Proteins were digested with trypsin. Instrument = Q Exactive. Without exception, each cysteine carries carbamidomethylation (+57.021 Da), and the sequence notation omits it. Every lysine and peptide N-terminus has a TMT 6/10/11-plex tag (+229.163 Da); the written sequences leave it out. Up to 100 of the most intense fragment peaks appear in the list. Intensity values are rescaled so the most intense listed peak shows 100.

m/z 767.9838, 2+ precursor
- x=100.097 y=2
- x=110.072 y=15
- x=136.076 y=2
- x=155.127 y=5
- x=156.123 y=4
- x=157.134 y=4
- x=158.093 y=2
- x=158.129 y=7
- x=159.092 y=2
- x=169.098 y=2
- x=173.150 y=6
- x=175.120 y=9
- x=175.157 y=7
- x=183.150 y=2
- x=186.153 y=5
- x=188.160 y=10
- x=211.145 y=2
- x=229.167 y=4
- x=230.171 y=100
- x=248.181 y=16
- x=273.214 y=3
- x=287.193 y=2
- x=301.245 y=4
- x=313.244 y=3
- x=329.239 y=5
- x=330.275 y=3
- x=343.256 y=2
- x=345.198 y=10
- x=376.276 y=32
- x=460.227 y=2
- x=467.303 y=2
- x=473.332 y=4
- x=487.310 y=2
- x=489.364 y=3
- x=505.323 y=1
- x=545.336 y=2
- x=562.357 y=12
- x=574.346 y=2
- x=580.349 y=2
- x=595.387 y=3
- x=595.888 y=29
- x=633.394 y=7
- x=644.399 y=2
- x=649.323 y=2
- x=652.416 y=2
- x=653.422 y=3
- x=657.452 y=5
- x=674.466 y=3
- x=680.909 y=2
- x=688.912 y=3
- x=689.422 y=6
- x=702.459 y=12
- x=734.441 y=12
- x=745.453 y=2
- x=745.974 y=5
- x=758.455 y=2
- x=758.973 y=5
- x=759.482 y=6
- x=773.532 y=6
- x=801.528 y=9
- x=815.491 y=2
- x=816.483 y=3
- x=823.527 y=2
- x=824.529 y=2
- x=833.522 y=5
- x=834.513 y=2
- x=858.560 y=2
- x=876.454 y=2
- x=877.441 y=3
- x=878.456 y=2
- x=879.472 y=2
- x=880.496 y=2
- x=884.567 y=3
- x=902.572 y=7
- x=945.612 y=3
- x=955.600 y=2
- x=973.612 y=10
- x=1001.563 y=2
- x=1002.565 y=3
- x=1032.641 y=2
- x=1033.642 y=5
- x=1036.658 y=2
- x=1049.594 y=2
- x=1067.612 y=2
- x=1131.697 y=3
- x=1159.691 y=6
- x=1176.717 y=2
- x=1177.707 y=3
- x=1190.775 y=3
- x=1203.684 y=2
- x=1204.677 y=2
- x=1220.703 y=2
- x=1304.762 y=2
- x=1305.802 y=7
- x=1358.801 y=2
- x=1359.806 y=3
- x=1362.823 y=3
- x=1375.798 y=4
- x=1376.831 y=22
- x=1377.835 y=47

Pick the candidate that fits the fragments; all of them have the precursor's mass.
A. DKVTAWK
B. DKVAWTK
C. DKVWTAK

A
The number of matched b and y ions is 14 for A, 10 for B and 10 for C.

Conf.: high
Identified fragments:
y1	376.276
y2	562.357
y3	633.394
y4	734.441
y6	1190.775
y6^2+	595.888
b1	345.198
b2	702.459
b3	801.528
b4	902.572
b5	973.612
b5^2+	487.310
b6	1159.691
b6^2+	580.349
y5-NH3	816.483
b4-H2O	884.567
b5-H2O	955.600
a2	674.466
a3	773.532
a5	945.612
a6	1131.697
precursor-H2O^2+	758.973
imm W	159.092
cleaved tag	230.171